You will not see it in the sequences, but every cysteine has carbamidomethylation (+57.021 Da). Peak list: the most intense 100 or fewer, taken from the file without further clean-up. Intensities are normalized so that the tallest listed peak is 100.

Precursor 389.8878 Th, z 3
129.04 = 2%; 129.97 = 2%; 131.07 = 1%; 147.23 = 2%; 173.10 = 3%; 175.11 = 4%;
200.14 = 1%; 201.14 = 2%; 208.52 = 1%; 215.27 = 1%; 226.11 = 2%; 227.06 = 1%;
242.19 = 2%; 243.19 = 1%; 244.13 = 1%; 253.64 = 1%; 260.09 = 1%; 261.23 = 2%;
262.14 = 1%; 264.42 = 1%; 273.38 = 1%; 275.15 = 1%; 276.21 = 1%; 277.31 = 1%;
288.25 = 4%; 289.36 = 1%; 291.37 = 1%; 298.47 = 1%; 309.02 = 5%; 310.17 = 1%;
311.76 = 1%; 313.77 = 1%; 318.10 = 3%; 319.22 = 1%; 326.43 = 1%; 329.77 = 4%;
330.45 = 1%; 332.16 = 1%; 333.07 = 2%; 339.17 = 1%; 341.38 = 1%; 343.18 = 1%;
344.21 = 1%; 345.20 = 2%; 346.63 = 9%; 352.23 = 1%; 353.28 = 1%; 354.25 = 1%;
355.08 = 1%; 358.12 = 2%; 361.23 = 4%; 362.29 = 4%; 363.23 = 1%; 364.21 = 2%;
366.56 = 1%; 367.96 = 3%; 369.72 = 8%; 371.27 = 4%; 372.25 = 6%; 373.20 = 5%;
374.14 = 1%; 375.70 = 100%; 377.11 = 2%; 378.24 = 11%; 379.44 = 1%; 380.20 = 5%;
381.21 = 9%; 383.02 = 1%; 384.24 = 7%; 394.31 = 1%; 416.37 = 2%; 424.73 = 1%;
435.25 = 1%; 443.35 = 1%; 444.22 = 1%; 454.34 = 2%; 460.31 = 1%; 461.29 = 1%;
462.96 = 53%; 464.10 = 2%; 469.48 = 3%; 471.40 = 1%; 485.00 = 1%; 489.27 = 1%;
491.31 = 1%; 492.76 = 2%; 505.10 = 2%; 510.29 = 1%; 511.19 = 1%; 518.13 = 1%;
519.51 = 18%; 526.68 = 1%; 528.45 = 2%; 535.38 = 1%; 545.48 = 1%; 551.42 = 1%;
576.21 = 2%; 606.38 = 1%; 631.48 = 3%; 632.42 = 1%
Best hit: [+43.0058]-SIHELEKIR
Chance of being right: 0.85
Also possible: other, 0.15
Modifications: carbamylation on the N-terminus | Calculated mass: 1166.6408 Da | Mass error: +0.7 ppm | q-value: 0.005 | Taxon: Mus musculus | Measured neutral mass: 1166.642 Da | Residues whose order the peaks leave open: L5-E6
Fragment matches:
175.11,y1
226.11,b2-H2O
288.25,y2
329.77,y5^2
346.63,y8^3
381.21,b3
416.37,y3
462.96,y7^2
519.51,y8^2

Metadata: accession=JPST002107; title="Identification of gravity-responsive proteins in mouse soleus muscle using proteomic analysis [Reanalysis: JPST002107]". Organism: Mus musculus. Proteolysis was carried out with trypsin. How were the spectra acquired? On LTQ Orbitrap Elite, using CID. Expect fragment mass errors of up to 0.5 m/z.